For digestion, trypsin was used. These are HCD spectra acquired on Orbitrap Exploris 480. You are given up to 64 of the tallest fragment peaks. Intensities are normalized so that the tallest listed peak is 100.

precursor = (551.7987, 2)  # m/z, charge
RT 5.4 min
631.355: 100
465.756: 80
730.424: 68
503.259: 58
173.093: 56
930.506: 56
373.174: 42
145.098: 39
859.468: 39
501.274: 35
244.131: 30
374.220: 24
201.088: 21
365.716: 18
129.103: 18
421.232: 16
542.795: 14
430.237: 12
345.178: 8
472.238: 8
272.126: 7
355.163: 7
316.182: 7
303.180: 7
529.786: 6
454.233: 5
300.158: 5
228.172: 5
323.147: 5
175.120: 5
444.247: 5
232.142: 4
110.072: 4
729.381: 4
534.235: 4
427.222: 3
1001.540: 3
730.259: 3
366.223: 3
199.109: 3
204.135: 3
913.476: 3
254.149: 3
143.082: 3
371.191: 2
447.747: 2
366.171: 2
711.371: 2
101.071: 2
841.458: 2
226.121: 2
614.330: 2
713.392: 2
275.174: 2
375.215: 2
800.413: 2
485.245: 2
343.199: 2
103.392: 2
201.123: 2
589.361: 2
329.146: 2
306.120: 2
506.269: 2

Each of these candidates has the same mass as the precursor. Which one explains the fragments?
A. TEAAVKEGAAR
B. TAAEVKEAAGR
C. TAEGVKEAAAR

Select B (TAAEVKEAAGR). How many b and y ions match? 12 for A, 21 for B and 6 for C.

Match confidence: 0.99
Annotation: 143.082 int AA, 145.098 a(2), 173.093 b(2), 175.120 y(1), 201.088 int AE, 226.121 b(3)-H2O, 228.172 int VK, 232.142 y(2), 244.131 b(3), 272.126 int AAE, 300.158 int AEV, 303.180 y(3), 316.182 y(6)^2, 329.146 int EAAG, 345.178 a(4), 355.163 b(4)-H2O, 365.716 y(7)^2, 373.174 b(4), 374.220 y(4), 421.232 y(8)-H2O^2, 427.222 b(9)-H2O^2, 430.237 y(8)^2, 444.247 a(5), 454.233 b(5)-H2O, 465.756 y(9)^2, 472.238 b(5), 485.245 y(5)-H2O, 501.274 y(10)^2, 503.259 y(5), 542.795 parent-H2O^2, 614.330 y(6)-NH3, 631.355 y(6), 711.371 b(7)-H2O, 713.392 y(7)-NH3, 729.381 b(7), 730.424 y(7), 800.413 b(8), 841.458 y(8)-H2O, 859.468 y(8), 913.476 y(9)-NH3, 930.506 y(9), 1001.540 y(10)